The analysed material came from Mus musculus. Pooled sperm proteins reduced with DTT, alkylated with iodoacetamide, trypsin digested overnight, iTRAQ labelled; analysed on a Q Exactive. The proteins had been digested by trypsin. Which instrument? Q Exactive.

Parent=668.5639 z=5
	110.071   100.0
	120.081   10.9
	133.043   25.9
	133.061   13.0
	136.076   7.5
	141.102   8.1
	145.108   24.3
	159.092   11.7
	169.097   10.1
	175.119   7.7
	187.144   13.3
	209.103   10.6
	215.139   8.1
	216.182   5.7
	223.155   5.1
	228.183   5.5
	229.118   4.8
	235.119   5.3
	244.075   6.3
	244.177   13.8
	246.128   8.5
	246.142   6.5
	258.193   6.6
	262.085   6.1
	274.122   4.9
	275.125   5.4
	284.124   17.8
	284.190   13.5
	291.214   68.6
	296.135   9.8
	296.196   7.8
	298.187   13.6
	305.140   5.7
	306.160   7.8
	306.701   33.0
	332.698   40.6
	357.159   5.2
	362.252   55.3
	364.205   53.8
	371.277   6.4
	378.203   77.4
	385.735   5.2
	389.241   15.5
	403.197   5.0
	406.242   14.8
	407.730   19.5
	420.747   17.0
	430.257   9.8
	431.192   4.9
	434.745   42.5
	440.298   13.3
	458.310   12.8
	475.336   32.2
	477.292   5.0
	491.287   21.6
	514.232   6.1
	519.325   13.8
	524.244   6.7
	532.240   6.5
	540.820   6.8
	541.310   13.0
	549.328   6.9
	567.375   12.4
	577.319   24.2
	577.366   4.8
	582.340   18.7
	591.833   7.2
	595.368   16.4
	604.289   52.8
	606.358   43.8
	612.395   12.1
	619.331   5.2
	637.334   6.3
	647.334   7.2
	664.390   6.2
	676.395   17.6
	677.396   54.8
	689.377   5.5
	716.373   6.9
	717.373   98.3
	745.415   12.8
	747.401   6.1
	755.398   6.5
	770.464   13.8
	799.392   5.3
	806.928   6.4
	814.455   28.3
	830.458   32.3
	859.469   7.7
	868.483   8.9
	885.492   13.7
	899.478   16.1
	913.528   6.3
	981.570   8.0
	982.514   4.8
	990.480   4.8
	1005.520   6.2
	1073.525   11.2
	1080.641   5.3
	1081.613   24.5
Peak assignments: 291.214: y(1) | 406.242: y(2) | 519.325: y(3) | 606.358: y(4) | 677.396: y(5) | 814.455: y(6) | 407.730: y(6)(2+) | 913.528: y(7) | 1081.613: y(9) | 541.310: y(9)(2+) | 591.833: y(10)(2+) | 806.928: y(14)(2+) | 258.193: b(1) | 371.277: b(2) | 458.310: b(3) | 595.368: b(4) | 298.187: b(4)(2+) | 755.398: b(5) | 378.203: b(5)(2+) | 868.483: b(6) | 434.745: b(6)(2+) | 981.570: b(7) | 491.287: b(7)(2+) | 1080.641: b(8) | 540.820: b(8)(2+) | 440.298: b(3)-H2O | 582.340: b(9)-H2O(2+) | 567.375: a(4) | 141.102: int(PA-CO) | 169.097: int(PA) | 187.144: int(TL-CO) | 209.103: int(HA) | 215.139: int(TL) | 229.118: int(LD) | 235.119: int(HP) | 246.128: int(C[+57.0215]L-CO) | 274.122: int(C[+57.0215]L) | 275.125: int(HH) | 284.124: int(PAD) | 296.135: int(ASH) | 431.192: int(PADF) | 532.240: int(PADFT) | 110.071: immonium H | 120.081: immonium F | 133.043: immonium C(cam) | 145.108: intact tag
Top hit: [+144.1021]-LLSHC[+57.0215]LLVTLASHHPADFTPAVHASLDK[+144.1021] [almost certain]
Modifications: an iTRAQ 4-plex tag on the N-terminus, carbamidomethylation on C5 and an iTRAQ 4-plex tag on K28
Formula: C145[13C]6H240N40[15N]2O41S
Error: -0.5 ppm
Intensity explained: 52%
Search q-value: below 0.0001
Observed mass: 3337.783 Da
Residues whose order the peaks leave open: T9-H14, P15-F18, P20-A21